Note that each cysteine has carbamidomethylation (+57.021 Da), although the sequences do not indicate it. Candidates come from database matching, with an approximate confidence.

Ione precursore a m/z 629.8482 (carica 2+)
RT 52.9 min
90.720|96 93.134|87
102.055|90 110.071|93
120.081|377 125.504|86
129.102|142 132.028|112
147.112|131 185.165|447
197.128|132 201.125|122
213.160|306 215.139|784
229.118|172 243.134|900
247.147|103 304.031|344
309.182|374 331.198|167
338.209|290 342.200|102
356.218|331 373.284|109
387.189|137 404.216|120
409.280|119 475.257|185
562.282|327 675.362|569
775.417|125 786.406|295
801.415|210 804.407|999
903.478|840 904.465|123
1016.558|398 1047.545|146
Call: ELLVELSAQEK
ID confidence: firm
Formula: C55H95N13O20
Precursor error: +0.2 ppm
Matched intensity: 73%
Neutral mass: 1257.682 Da
Residues whose order the peaks leave open: E1-L2, Q9-E10
Ion assignments:
90.720|96(unknown) 93.134|87(unknown)
102.055|90(a1) 110.071|93(unknown)
120.081|377(unknown) 125.504|86(unknown)
129.102|142(y1-H2O) 132.028|112(unknown)
147.112|131(y1) 185.165|447(int(LV-CO))
197.128|132(unknown) 201.125|122(int(LS))
213.160|306(int(LV)) 215.139|784(a2)
229.118|172(int(VE)) 243.134|900(b2)
247.147|103(unknown) 304.031|344(unknown)
309.182|374(unknown) 331.198|167(unknown)
338.209|290(b3-H2O) 342.200|102(int(LVE))
356.218|331(b3) 373.284|109(unknown)
387.189|137(y3-NH3) 404.216|120(y3)
409.280|119(unknown) 475.257|185(y4)
562.282|327(y5) 675.362|569(y6)
775.417|125(unknown) 786.406|295(y7-H2O)
801.415|210(unknown) 804.407|999(y7)
903.478|840(y8) 904.465|123(unknown)
1016.558|398(y9) 1047.545|146(unknown)

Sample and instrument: The specimen is from Toxoplasma gondii. The proteins were cleaved with trypsin. The mass spectrometer was Q Exactive HF.